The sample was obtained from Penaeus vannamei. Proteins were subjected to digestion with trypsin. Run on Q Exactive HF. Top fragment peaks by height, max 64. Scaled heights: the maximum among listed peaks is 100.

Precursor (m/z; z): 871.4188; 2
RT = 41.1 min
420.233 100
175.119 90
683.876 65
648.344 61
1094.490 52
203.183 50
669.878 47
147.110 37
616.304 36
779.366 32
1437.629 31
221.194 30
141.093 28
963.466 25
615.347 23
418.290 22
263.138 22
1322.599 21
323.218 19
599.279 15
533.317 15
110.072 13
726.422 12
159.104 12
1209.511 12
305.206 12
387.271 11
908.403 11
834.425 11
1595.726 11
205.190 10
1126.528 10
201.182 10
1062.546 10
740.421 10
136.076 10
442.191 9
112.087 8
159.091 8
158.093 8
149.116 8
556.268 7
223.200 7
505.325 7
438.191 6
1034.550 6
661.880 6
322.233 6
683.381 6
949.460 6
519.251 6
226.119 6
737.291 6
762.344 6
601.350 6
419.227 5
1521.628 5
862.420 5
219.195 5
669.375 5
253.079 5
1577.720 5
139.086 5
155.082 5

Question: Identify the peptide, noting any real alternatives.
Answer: [iTRAQ8plex]-DLDWEYPGATDR 0.99

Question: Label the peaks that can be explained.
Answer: y1 = 175.119; y5 = 519.251; y6 = 616.304; y7 = 779.366; y8 = 908.403; y9 = 1094.490; y10 = 1209.511; y11 = 1322.599; b1 = 420.233; b2 = 533.317; b3 = 648.344; b4 = 834.425; b5 = 963.466; b6 = 1126.528; y1-NH3 = 158.093; y6-NH3 = 599.279; y7-NH3 = 762.344; a2 = 505.325; p-H2O 2+ = 862.420; internal PG = 155.082; internal PGA = 226.119; internal PGATD = 442.191; imm R-NH3 = 112.087; imm Y = 136.076; imm W = 159.091

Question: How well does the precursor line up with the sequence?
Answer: The error is -1.8 ppm relative to the theoretical m/z of 871.4204.

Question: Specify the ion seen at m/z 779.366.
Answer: That peak, m/z 779.366, is y7: the last 7 residues (YPGATDR), charge 1+.